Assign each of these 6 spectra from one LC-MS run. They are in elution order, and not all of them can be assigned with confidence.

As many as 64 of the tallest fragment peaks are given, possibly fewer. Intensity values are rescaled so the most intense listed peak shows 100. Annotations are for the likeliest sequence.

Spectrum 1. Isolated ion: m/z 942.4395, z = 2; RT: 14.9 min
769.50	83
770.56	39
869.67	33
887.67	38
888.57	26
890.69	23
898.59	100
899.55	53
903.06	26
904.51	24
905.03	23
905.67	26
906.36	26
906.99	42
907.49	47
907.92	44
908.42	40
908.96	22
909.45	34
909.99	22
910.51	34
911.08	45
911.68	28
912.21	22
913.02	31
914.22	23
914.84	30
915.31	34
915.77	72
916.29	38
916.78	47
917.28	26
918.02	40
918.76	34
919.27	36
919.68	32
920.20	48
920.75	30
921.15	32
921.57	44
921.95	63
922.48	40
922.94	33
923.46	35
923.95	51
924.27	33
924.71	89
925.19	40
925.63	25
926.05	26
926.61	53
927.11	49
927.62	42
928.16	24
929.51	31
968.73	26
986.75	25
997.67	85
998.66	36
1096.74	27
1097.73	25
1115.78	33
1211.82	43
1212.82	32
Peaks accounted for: y6 769.50 | y7 898.59 | y8 997.67 | y9 1096.74 | y10 1211.82 | b8 887.67 | b9 986.75 | b10 1115.78 | b9-H2O 968.73 | y6 iso1 770.56 | b8 iso1 888.57 | y7 iso1 899.55 | y8 iso1 998.66 | y10 iso1 1212.82
Proposed peptides:
  SLETELDVVEGM(+15.99)QFDR (90%)
Molecular formula: C79H126N20O31S
Monoisotopic mass: 1882.8619 Da
Share of listed intensity explained: 26%
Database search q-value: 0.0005
Neutral mass: 1882.864 Da

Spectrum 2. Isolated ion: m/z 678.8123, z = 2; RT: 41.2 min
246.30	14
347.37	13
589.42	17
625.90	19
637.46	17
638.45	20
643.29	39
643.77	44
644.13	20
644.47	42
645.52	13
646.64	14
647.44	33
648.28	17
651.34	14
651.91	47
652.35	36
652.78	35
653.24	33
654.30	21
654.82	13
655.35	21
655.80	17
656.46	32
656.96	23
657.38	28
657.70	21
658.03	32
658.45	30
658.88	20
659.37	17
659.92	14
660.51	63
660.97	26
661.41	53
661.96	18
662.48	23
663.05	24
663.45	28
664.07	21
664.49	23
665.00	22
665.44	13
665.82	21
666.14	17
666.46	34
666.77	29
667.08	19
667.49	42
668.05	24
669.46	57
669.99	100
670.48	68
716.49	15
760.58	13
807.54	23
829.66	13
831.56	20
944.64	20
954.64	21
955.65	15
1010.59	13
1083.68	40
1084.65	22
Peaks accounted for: y3 347.37 | y5 589.42 | y6 660.51 | y7 807.54 | y8 954.64 | y9 1083.68 | b8 1010.59 | a2 246.30 | precursor-H2O++ 669.99 | y8 iso1 955.65 | y9 iso1 1084.65
Proposed peptides:
  C(+57.02)LEM(+15.99)FAEIAEK (99%)
Molecular formula: C58H93N13O20S2
Monoisotopic mass: 1355.6101 Da
Share of listed intensity explained: 20%
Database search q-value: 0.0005
Neutral mass: 1355.610 Da

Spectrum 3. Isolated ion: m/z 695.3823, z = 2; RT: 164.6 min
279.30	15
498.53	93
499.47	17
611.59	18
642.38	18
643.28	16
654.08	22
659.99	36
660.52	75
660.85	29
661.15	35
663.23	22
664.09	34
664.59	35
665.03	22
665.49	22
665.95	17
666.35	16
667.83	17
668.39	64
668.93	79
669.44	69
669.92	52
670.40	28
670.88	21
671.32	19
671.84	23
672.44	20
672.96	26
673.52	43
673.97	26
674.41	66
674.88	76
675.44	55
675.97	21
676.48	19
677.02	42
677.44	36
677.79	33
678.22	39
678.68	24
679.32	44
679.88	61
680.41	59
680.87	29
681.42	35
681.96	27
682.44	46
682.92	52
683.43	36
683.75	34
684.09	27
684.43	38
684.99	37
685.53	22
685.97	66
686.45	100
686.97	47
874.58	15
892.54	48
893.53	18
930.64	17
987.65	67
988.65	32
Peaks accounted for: y4 498.53 | y5 611.59 | y8 930.64 | y9 987.65 | b7 664.59 | b9 892.54 | b9-H2O 874.58 | precursor-H2O++ 686.45 | y4 iso1 499.47 | b9 iso1 893.53 | y9 iso1 988.65
Proposed peptides:
  VGFVGGM(+15.99)DIPLIR (60%)
  anything else (40%)
Neutral mass: 1388.750 Da

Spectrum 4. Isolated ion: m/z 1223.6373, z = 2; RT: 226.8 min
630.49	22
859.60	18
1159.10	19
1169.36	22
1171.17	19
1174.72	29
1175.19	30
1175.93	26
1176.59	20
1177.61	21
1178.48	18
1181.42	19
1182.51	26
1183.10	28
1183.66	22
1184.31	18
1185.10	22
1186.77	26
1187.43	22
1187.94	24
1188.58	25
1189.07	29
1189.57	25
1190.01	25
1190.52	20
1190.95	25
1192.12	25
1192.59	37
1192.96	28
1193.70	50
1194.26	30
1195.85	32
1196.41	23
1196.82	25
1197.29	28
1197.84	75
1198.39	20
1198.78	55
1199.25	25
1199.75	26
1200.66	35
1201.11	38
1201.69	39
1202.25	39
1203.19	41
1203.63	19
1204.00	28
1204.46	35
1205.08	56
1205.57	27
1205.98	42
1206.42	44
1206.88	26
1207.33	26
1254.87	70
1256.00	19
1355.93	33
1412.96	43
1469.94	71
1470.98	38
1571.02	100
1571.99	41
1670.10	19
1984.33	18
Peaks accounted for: y6 630.49 | y11 1197.84 | y12 1254.87 | y13 1355.93 | y14 1412.96 | y15 1469.94 | y16 1571.02 | y17 1670.10 | b7-NH3 859.60 | b11-H2O 1174.72 | y12 iso1 1256.00 | y15 iso1 1470.98 | y16 iso1 1571.99
Proposed peptides:
  LINYC(+57.02)LVTGGTGPLDELAINGQK (90%)
Molecular formula: C107H176N28O35S
Monoisotopic mass: 2445.2574 Da
Share of listed intensity explained: 28%
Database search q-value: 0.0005
Neutral mass: 2445.260 Da

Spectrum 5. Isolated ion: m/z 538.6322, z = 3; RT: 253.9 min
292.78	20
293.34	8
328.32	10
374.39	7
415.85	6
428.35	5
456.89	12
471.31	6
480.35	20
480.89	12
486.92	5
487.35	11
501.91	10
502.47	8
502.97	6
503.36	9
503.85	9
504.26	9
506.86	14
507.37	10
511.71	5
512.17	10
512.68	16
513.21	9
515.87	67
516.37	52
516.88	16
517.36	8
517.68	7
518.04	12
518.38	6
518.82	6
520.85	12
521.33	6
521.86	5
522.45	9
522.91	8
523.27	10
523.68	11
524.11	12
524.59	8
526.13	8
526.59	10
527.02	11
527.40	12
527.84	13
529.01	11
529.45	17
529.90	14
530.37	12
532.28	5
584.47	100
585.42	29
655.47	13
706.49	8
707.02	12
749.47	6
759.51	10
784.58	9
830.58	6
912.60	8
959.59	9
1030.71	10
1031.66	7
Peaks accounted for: none made
Proposed peptides: not identified
Neutral mass: 1612.875 Da

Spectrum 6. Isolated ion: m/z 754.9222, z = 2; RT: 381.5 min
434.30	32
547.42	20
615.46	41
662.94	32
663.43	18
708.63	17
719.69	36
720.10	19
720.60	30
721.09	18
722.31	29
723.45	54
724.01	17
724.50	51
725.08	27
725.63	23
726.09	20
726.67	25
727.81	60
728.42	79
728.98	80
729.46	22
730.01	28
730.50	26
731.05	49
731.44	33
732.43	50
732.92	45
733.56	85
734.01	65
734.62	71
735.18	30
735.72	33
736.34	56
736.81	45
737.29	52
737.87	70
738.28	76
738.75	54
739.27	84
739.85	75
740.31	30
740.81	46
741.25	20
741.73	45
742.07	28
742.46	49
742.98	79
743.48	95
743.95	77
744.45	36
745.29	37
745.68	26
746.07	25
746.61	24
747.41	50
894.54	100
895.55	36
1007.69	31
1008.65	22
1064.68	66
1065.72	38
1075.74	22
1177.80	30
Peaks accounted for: none made
Proposed peptides: unknown
Neutral mass: 1507.830 Da

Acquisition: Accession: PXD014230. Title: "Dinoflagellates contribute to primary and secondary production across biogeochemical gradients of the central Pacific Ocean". Sample conditions: organism: marine plankton community; material: particulate biomass on filter; setting: 300 m depth; station: 5. The peptides result from digestion with trypsin. Tandem mass spectra were obtained on Orbitrap Fusion. Fragment masses are of low resolution, good to about 0.5 m/z.